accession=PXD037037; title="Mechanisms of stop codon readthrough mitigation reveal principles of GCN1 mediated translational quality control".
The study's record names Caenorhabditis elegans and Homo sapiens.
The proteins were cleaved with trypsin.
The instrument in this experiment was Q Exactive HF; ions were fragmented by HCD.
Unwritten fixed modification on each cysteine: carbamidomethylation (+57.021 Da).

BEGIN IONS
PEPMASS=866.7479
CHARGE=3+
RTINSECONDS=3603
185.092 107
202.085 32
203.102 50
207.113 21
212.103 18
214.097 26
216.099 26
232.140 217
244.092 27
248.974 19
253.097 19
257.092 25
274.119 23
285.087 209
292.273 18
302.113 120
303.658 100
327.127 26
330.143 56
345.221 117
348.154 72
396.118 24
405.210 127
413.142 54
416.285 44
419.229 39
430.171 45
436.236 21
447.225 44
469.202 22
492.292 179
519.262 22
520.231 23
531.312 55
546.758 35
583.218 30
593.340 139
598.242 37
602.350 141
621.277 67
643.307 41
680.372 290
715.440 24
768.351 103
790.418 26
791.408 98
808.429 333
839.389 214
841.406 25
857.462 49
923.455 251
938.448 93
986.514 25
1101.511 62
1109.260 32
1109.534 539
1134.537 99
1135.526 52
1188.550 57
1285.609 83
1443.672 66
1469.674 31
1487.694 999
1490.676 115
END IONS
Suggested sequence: EIIANDQGNRTTPSYVAFTDTER
Conf.: likely
Other possibilities: EILANDQGNRTTPSYVAFTDTER (unlikely)
Precursor neutral mass: 2597.222 Da
Identified fragments for the leading candidate: 330.143 [internal PSY-H2O] | 348.154 [internal PSY] | 405.210 [y3] | 419.229 [internal VAFT] | 447.225 [internal PSYV] | 520.231 [y4] | 621.277 [y5] | 643.307 [y11++] | 768.351 [y6] | 839.389 [y7] | 841.406 [b8] | 938.448 [y8] | 1101.511 [y9] | 1188.550 [y10] | 1285.609 [y11] | 1469.674 [y13-H2O] | 1487.694 [y13]